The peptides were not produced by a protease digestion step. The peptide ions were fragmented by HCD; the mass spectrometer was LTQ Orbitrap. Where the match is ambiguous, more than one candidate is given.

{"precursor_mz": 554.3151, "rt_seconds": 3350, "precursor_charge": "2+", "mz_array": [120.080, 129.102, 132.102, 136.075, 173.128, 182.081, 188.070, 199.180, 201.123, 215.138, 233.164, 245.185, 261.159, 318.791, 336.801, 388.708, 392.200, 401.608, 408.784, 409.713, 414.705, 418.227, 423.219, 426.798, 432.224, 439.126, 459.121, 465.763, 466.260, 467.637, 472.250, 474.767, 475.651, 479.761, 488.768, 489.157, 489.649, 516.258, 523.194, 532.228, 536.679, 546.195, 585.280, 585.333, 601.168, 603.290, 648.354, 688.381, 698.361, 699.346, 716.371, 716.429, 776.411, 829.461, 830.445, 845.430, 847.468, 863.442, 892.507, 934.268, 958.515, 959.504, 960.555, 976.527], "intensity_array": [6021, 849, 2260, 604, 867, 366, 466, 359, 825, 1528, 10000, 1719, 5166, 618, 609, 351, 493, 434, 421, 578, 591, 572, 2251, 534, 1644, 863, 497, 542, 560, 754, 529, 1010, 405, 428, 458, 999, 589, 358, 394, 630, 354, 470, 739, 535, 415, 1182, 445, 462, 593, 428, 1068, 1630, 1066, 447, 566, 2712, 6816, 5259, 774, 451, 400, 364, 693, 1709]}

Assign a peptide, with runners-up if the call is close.
FLMKQQSLL 99%

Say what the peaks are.
- 132.102: y1
- 245.185: y2
- 716.429: y6
- 847.468: y7
- 960.555: y8
- 261.159: b2
- 392.200: b3
- 648.354: b5
- 776.411: b6
- 388.708: b6 2+
- 863.442: b7
- 432.224: b7 2+
- 976.527: b8
- 488.768: b8 2+
- 829.461: y7-H2O
- 830.445: y7-NH3
- 845.430: b7-H2O
- 423.219: b7-H2O 2+
- 958.515: b8-H2O
- 959.504: b8-NH3
- 479.761: b8-H2O 2+
- 233.164: a2
- 173.128: int SL-CO
- 201.123: int SL
- 472.250: int KQQS
- 516.258: int MKQQ
- 120.080: immonium F

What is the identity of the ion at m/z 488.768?
Assignment for m/z 488.768: b8 2+, i.e. the first 8 residues (FLMKQQSL), charge 2+.

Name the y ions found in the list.
y1, y2, y6, y7 and y8.

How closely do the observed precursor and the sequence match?
The deviation from the calculated m/z of 554.3152 is -0.1 ppm.